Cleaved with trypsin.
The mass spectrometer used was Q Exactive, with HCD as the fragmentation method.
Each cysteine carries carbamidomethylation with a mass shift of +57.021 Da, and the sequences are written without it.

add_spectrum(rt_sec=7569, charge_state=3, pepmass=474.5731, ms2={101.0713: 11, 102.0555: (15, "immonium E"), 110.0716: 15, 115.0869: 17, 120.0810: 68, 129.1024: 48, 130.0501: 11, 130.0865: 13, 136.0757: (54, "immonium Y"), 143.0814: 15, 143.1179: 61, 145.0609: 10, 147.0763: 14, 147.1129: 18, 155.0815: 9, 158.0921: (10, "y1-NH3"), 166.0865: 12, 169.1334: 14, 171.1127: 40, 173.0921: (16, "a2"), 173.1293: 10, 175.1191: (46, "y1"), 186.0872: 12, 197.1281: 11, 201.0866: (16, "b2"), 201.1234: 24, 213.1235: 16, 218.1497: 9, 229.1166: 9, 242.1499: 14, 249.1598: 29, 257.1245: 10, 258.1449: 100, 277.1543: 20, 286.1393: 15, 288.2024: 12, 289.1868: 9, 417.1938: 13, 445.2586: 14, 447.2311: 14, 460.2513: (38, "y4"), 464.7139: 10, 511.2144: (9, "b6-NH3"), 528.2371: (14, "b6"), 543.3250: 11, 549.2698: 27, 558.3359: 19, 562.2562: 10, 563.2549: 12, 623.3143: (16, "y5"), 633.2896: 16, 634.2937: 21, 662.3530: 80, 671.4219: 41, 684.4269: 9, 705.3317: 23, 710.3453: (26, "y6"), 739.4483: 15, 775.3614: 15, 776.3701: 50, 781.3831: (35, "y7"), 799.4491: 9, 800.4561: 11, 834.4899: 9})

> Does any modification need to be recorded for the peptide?
Nope.

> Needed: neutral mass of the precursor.
Subtract 1.00728 from the m/z and multiply the result by 3: 1420.697 Da.

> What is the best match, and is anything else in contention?
AEAANALASYGVER
ID confidence: very high

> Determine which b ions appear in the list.
b2 and b6.

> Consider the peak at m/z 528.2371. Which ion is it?
The ion b6 accounts for m/z 528.2371: the first 6 residues (AEAANA), charge 1+.

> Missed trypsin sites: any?
None were missed.